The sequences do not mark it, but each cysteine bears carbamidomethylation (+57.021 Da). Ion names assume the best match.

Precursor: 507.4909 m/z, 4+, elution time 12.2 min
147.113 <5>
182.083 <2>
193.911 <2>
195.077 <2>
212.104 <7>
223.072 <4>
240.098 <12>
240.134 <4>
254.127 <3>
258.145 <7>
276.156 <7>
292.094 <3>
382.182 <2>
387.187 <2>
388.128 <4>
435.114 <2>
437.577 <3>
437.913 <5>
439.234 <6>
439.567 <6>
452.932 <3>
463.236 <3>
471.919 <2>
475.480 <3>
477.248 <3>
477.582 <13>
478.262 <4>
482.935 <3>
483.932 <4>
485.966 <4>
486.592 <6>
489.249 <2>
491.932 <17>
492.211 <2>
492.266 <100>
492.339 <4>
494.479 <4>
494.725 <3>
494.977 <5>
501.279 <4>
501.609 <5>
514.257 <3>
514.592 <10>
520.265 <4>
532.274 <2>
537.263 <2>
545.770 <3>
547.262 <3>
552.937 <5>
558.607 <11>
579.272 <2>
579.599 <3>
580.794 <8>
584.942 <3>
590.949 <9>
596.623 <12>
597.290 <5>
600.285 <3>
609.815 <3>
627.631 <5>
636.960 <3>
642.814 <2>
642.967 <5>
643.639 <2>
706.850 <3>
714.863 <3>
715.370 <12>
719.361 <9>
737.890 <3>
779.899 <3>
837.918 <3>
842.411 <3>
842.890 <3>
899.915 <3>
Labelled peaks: 147.11 = y1 +K | 276.16 = y2 +E | 719.36 = y6 | 532.27 = y9^2 +SEK | 580.79 = y10^2 +P | 439.57 = y11^3 +R | 477.58 = y12^3 +N | 779.90 = y13^2 +Q | 520.27 = y13^3 | 558.61 = y14^3 +D | 596.62 = y15^3 +N | 240.10 = b2 +[Gln->pyro-Glu]-QQ | 258.15 = y2-18 | 387.19 = y3-18 | 706.85 = y12-18^2 | 223.07 = b2-17 | 212.10 = a2
Top hit: [Gln->pyro-Glu]-QQNDQNRPSEKGEKEEK (99%)
Precursor mass error: -0.3 ppm; Cleavages seen: 10 of 16; Source protein: Nuclear speckle splicing regulatory protein 1 (NSRP1, Q9H0G5); Organism: Homo sapiens; Neutral mass: 2025.934 Da

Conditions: Derived from Homo sapiens. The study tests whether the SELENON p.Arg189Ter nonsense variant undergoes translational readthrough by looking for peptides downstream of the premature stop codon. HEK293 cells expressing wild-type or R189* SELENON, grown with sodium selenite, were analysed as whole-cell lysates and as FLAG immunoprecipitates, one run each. The sample: strain: HEK293; material: cultured cells; genotype: expressing SELENON R189* nonsense variant (FLAG-tagged); treatment: sodium selenite; dose: 1 µM; extract: FLAG immunoprecipitation, gel-separated. The sample was digested using trypsin. Acquisition details: instrument Q Exactive, fragmentation HCD.